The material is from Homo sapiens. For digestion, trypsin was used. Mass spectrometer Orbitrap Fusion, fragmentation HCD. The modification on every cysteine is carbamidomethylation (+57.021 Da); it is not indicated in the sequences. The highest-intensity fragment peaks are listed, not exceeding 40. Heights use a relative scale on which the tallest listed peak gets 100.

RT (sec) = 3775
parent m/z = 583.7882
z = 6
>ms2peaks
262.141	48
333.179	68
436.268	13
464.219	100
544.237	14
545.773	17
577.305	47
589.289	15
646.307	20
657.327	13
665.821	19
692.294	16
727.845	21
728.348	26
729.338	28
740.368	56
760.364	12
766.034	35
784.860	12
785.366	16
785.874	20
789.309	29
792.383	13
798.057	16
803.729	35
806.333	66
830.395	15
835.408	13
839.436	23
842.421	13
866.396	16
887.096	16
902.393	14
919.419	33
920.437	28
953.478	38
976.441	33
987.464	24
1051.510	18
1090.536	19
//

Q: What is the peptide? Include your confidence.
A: GIDFKEDGNILGHKLEYNYNSHNVYIMADK
Reliability: 98%
Close rivals: none found

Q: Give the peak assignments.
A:
262.14	y2
333.18	y3
436.27	int. LGHK
464.22	y4
545.77	y9^2+
577.31	y5
589.29	y10^2+
646.31	y11^2+
727.85	y12^2+
728.35	y12^2+ isotope
740.37	y6
766.03	y19^3+
784.86	y13^2+
785.37	y13^2+ isotope
785.87	y13^2+ 2nd isotope
803.73	y20^3+
839.44	y7
866.40	y14^2+
887.10	b23^3+
953.48	y8
976.44	b9
987.46	y16^2+
1051.51	y17^2+
1090.54	y9

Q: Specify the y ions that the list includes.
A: y2, y3, y4, y5, y6, y7, y8, y9, y10, y11, y12, y13, y14, y16, y17, y19 and y20.

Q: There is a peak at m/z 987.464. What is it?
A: What appears at m/z 987.464 is y16^2+, namely the last 16 residues (LEYNYNSHNVYIMADK), charge 2+.

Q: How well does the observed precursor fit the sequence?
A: The calculated value is m/z 583.7860, and the resulting error is +3.8 ppm.

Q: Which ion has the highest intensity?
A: m/z 464.219, ion y4, the last 4 residues (MADK), charge 1+.